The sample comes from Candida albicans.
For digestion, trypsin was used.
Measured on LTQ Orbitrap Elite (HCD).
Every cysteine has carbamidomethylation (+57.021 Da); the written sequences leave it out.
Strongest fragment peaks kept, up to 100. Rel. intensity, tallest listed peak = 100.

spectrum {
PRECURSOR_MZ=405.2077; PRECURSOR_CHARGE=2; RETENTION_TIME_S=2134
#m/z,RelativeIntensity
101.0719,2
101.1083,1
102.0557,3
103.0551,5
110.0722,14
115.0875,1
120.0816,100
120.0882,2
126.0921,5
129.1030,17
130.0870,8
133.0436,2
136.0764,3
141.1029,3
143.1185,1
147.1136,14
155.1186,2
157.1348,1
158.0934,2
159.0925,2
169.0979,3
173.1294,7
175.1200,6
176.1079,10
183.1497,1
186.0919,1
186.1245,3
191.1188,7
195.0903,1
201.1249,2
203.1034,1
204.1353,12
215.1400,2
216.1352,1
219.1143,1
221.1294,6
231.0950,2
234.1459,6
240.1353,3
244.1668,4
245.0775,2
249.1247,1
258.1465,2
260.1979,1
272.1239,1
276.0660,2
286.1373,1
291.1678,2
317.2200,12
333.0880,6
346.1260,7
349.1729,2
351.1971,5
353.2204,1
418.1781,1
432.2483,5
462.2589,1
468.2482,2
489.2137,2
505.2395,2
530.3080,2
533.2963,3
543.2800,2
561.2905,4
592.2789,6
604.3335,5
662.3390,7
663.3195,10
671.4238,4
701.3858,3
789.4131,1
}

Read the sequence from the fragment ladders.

Neutral mass 808.401 Da (precursor m/z 405.2077, 2+).

Take water plus a proton (19.018) as the start and read the y series from the C-terminus:
y1 147.1136: +128.0958 = K
y2 204.1353: +57.0217 = G
y3 317.2200: +113.0847 = L/I
y4 432.2483: +115.0283 = D
y5 561.2905: +129.0422 = E
y6 662.3390: +101.0485 = T
Gap from the last y ion to MH+: 147.07 = F

The match is FTEDIGK (calculated mass 808.397 Da). Telling L from I takes more than these masses.

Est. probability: 99%
Peaks accounted for: 147.1136 is y1 +K | 204.1353 is y2 +G | 317.2200 is y3 +I | 432.2483 is y4 +D | 561.2905 is y5 +E | 662.3390 is y6 +T | 249.1247 is b2 +FT | 129.1030 is y1-H2O | 130.0870 is y1-NH3 | 186.1245 is y2-H2O | 543.2800 is y5-H2O | 221.1294 is a2 | 245.0775 is int(ED) | 346.1260 is int(TED) | 101.1083 is imm. K | 102.0557 is imm. E | 120.0816 is imm. F